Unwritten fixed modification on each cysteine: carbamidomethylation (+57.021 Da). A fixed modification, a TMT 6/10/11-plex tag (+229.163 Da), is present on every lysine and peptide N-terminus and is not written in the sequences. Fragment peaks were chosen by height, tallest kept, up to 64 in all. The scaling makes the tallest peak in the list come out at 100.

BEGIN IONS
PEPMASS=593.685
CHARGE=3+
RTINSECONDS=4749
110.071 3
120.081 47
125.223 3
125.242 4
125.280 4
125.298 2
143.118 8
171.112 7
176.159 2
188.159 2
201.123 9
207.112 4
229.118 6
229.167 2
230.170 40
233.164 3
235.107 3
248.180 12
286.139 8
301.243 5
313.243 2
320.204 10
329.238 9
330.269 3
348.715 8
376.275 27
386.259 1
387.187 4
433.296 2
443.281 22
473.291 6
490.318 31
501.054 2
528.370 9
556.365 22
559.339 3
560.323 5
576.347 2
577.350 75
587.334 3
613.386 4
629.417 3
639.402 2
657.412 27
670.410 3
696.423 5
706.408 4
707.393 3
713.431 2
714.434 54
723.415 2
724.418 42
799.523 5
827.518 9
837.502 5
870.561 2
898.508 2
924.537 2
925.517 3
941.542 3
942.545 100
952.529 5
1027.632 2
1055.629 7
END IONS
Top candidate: VNLTGIDIFSNK
ID confidence: very strong
Calculated monoisotopic mass: 1778.0344 Da | Protein's organism: Gadus morhua | Residues whose order the peaks leave open: none
Matched peaks: [(120.081, "Imm-F"), (143.118, "int GI-CO"), (171.112, "int GI"), (201.123, "int ID-CO"), (207.112, "int FS-CO"), (229.118, "int ID"), (230.170, "tag ion"), (235.107, "int FS"), (286.139, "int GID"), (301.243, "a1"), (329.238, "b1"), (376.275, "y1"), (387.187, "int TGID"), (443.281, "b2"), (473.291, "y2-NH3"), (490.318, "y2"), (528.370, "a3"), (556.365, "b3"), (559.339, "y3-H2O"), (560.323, "y3-NH3"), (577.350, "y3"), (629.417, "a4"), (639.402, "b4-H2O"), (657.412, "b4"), (696.423, "b5-H2O"), (706.408, "y4-H2O"), (707.393, "y4-NH3"), (714.434, "b5"), (724.418, "y4"), (799.523, "a6"), (827.518, "b6"), (837.502, "y5"), (924.537, "b7-H2O"), (925.517, "b7-NH3"), (942.545, "b7"), (952.529, "y6"), (1027.632, "a8"), (1055.629, "b8")]

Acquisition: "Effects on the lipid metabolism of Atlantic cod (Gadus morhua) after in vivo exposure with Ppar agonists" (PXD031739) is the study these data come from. Source species: Gadus morhua. Proteins were proteolysed with trypsin. Instrument = Q Exactive; fragmentation = HCD.